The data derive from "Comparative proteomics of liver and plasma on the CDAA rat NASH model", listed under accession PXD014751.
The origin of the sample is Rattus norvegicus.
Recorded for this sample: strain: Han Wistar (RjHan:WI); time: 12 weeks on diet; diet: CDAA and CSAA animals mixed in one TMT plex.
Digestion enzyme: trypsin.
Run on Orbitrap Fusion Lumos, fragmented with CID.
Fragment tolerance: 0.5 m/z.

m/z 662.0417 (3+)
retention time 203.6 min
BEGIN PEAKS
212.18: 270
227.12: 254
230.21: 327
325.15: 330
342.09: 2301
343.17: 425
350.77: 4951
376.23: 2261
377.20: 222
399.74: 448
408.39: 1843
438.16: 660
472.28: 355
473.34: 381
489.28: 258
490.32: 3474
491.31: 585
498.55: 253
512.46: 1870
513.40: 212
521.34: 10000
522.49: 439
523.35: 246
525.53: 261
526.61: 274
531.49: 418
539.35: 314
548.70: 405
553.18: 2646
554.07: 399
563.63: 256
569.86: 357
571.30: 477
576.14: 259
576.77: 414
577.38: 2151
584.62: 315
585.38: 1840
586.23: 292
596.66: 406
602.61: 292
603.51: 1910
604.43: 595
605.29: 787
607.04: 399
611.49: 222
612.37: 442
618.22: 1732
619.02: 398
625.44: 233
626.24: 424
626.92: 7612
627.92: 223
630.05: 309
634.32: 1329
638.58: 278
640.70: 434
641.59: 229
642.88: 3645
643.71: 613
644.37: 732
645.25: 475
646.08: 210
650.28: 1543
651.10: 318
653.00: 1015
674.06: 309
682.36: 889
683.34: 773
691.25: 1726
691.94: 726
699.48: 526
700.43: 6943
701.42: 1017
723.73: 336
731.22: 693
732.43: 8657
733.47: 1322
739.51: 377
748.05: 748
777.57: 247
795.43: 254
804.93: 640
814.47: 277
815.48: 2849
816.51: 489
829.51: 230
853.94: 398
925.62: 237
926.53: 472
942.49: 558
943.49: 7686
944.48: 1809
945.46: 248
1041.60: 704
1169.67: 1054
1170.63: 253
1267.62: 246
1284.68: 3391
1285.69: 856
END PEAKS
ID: (+229.16)-LFLEPNPEDPLNK(+229.16)
Posterior probability: 0.99
Other possibilities: none found
Modifications: a TMT 6/10/11-plex tag on the N-terminus and a TMT 6/10/11-plex tag on K13; Precursor error: -2.5 ppm; Matched intensity: 55%; Neutral mass: 1983.103 Da; Peptide ends: one end was not made by the enzyme
Assignments:
- 350.77: y4^2
- 376.23: y1
- 377.20: y1+i
- 408.39: y5^2
- 490.32: y2 or b2
- 603.51: y3 or b3
- 626.92: y9^2
- 634.32: b9-H2O^2 or b9-NH3^2
- 642.88: b9^2
- 691.25: y10^2 or b10^2
- 700.43: y4
- 701.42: y4+i
- 732.43: b4
- 733.47: b4+i
- 804.93: b12^2
- 815.48: y5
- 816.51: y5+i
- 829.51: b5
- 943.49: b6
- 1041.60: y7
- 1169.67: b8
- 1170.63: b8+i
- 1284.68: b9
- 1285.69: b9+i